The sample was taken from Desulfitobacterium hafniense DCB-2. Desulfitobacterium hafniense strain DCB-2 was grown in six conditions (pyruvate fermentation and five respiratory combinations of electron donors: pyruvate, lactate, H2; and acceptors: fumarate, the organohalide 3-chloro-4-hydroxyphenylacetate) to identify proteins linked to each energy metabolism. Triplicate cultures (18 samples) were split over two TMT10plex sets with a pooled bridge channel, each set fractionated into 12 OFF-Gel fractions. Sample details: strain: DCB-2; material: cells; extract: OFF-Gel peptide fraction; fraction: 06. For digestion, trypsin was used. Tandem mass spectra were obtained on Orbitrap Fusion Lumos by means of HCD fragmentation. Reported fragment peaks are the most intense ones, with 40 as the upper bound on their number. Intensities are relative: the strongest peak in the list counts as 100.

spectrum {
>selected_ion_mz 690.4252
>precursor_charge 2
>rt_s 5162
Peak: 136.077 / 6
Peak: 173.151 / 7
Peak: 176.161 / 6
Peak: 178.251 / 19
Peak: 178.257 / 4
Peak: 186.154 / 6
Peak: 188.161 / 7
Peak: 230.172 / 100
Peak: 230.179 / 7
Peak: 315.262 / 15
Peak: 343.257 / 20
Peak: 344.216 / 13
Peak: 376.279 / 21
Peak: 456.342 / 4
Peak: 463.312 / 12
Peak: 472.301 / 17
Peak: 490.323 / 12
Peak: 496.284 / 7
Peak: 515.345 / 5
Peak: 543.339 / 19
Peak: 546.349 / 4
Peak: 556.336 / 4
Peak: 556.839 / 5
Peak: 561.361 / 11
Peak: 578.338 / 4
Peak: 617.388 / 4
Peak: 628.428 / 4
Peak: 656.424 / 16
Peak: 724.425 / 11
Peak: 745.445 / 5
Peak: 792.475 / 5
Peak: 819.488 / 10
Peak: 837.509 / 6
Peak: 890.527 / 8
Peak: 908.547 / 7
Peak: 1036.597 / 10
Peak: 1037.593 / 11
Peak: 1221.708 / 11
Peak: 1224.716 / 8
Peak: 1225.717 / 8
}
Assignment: [TMT6plex]-IEALYANK[TMT6plex], probability 99%
PTMs: a TMT 6/10/11-plex tag on the N-terminus and a TMT 6/10/11-plex tag on K8
Formula: C58[13C]8H108N12[15N]2O17
Monoisotopic mass: 1378.8226 Da
Precursor mass error: +9.6 ppm
Intensity explained: 65%
Bond coverage: 7 of 7
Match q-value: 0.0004
Protein match: Replicative DNA helicase (Dhaf_4929, B8G0I7)
Taxon: Desulfitobacterium hafniense
Precursor neutral mass: 1378.836 Da
Order taken from the database: none
Peaks accounted for:
intact tag 230.172
y1+ 376.279
b1+ 343.257
b3+ 543.339
b2+ 472.301
b4+ 656.424
a1+ 315.262
y2+ 490.323
y3+ 561.361
y4+ 724.425
y7+ 1037.593
b5+ 819.488
b6+ 890.527
y6+ 908.547
y5+ 837.509
Imm-Y 136.077
a3+ 515.345
a4+ 628.428